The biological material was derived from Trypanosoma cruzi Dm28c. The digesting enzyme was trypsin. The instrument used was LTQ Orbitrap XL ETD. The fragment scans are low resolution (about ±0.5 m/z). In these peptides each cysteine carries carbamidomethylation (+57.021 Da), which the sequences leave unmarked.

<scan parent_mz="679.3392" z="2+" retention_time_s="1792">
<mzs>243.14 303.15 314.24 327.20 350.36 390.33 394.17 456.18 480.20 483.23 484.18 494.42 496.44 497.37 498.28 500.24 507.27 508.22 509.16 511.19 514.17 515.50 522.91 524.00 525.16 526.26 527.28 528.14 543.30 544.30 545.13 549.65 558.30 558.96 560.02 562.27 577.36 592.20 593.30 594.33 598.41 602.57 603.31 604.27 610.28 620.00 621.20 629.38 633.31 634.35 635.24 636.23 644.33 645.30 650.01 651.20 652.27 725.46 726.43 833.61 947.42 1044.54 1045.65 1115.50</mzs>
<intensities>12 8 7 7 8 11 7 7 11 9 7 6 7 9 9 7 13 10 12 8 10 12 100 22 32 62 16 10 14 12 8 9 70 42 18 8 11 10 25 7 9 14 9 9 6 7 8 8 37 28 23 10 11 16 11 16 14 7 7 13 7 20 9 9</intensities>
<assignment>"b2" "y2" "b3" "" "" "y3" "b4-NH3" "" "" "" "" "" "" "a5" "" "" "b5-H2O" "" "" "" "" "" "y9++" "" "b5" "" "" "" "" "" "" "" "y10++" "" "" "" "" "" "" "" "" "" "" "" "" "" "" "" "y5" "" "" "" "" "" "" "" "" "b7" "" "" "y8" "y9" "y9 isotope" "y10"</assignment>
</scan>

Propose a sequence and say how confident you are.
LEAPNSINESQR
P(correct): 0.99
Could also be: none in contention